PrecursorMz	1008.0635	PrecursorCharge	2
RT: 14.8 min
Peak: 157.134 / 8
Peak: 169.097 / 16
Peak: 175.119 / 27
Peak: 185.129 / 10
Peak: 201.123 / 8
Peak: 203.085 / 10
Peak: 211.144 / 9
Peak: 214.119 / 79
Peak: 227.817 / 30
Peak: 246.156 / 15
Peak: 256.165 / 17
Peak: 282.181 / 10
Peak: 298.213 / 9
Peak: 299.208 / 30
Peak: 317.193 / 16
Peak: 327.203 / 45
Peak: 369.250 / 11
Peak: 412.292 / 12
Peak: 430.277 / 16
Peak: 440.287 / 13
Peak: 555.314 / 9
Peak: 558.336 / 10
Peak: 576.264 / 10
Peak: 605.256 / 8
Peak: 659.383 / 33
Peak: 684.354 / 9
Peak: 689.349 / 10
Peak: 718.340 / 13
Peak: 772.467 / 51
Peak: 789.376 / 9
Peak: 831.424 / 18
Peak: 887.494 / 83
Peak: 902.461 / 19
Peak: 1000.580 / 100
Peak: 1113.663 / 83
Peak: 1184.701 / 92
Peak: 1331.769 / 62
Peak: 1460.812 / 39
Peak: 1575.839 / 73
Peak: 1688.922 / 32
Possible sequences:
  AAALLDEFALLDITQLAAR | firm
Mods: none | Calculated mass: 2014.1099 Da | Bonds covered: 16 of 18 | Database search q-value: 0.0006 | Observed mass: 2014.112 Da | Residues whose order the peaks leave open: none
Peak identities:
Peak: 157.134 / 8 AL-CO internal
Peak: 169.097 / 16 none
Peak: 175.119 / 27 y1
Peak: 185.129 / 10 AL internal
Peak: 201.123 / 8 none
Peak: 203.085 / 10 none
Peak: 211.144 / 9 none
Peak: 214.119 / 79 b3
Peak: 227.817 / 30 none
Peak: 246.156 / 15 y2
Peak: 256.165 / 17 AAL internal
Peak: 282.181 / 10 none
Peak: 298.213 / 9 ALL internal
Peak: 299.208 / 30 a4
Peak: 317.193 / 16 y3
Peak: 327.203 / 45 b4
Peak: 369.250 / 11 AALL internal
Peak: 412.292 / 12 a5
Peak: 430.277 / 16 y4
Peak: 440.287 / 13 b5
Peak: 555.314 / 9 b6
Peak: 558.336 / 10 y5
Peak: 576.264 / 10 none
Peak: 605.256 / 8 none
Peak: 659.383 / 33 y6
Peak: 684.354 / 9 b7
Peak: 689.349 / 10 none
Peak: 718.340 / 13 none
Peak: 772.467 / 51 y7
Peak: 789.376 / 9 none
Peak: 831.424 / 18 b8
Peak: 887.494 / 83 y8
Peak: 902.461 / 19 b9
Peak: 1000.580 / 100 y9
Peak: 1113.663 / 83 y10
Peak: 1184.701 / 92 y11
Peak: 1331.769 / 62 y12
Peak: 1460.812 / 39 y13
Peak: 1575.839 / 73 y14
Peak: 1688.922 / 32 y15

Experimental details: Sample details: material: bacterial colonies isolated from retail chicken meat; medium: selective agar, microaerobic, 37 °C; extract: whole-cell lysate, in-gel trypsin digest. Peptides were produced with trypsin as the protease. Analysis was carried out on Orbitrap Exploris 240.